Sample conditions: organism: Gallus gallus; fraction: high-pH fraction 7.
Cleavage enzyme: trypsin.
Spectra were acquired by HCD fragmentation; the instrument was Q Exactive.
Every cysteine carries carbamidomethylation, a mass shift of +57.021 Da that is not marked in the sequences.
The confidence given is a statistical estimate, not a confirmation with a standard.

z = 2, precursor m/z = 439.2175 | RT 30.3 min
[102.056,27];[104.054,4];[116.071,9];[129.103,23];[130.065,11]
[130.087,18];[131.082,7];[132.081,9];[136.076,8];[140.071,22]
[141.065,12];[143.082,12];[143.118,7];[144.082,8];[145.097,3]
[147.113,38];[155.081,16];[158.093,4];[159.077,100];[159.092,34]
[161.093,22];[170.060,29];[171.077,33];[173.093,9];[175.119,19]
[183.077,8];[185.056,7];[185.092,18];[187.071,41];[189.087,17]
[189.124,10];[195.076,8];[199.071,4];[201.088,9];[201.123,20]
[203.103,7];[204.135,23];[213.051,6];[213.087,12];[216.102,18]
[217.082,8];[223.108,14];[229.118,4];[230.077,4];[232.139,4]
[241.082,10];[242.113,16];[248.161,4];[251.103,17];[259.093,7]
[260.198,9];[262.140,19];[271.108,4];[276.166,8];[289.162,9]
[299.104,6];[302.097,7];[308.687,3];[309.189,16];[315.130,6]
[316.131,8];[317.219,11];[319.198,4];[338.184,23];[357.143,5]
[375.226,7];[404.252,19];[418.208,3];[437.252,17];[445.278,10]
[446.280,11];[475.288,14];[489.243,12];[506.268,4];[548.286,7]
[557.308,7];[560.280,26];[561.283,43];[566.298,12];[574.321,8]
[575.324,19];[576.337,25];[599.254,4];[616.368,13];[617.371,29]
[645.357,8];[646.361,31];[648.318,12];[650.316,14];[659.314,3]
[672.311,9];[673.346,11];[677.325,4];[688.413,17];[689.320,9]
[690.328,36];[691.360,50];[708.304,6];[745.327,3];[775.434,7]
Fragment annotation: y1-H2O = 129.10, y1-NH3 = 130.09, y1 = 147.11, a2 = 159.08, b2 = 187.07, y2 = 204.14, b3 = 302.10, y3 = 317.22, y4 = 404.25, y5 = 475.29, y6 = 576.34, y7-H2O = 673.35, y7 = 691.36
Sequence: DADTASLGK
Confidence in the match: almost certain, 99%
PTMs: none; Theoretical neutral mass: 876.4189 Da; Mass error: +1.8 ppm; Source protein: Vacuolar protein sorting-associated protein 18 homolog (VPS18, A0A8V0ZV73); Location: 917-925; Species: Gallus gallus; Neutral mass: 876.420 Da; Residues the ladder does not order: D1-A2